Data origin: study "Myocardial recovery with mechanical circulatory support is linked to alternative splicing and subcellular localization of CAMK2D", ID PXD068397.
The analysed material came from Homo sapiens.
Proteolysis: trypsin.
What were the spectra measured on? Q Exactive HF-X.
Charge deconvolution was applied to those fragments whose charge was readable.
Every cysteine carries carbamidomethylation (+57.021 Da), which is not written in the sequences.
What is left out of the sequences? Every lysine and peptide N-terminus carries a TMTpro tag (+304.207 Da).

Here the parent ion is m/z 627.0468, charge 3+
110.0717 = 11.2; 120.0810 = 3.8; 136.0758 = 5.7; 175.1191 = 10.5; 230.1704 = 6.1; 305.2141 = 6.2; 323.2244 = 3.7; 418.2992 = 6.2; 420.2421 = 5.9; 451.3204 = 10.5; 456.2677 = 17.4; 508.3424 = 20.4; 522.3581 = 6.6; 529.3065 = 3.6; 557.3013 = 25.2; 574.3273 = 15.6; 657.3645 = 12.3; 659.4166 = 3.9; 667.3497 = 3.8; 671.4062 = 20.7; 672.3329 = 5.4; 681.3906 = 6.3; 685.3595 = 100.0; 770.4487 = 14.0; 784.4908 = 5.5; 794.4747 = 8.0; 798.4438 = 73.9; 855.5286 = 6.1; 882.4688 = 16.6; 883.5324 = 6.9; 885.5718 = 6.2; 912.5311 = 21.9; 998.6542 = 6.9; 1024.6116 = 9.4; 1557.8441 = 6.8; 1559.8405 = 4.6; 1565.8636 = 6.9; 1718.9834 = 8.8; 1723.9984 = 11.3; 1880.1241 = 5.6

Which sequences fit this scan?
  DHQLLLAIYGK, secure, 99%

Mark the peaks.
685.3595 = b3 | 798.4438 = b4 | 557.3013 = b2 | 671.4062 = y3 | 508.3424 = y2 | 456.2677 = b5^2 | 770.4487 = a4 | 657.3645 = a3 | 110.0717 = immonium H | 451.3204 = y1 | 1024.6116 = b6 | 305.2141 = tag ion | 855.5286 = y5 | 420.2421 = b1 | 136.0758 = immonium Y | 784.4908 = y4 | 667.3497 = b3-H2O | 529.3065 = a2

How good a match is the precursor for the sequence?
theoretical_mz=627.0481; error=-2.0 ppm.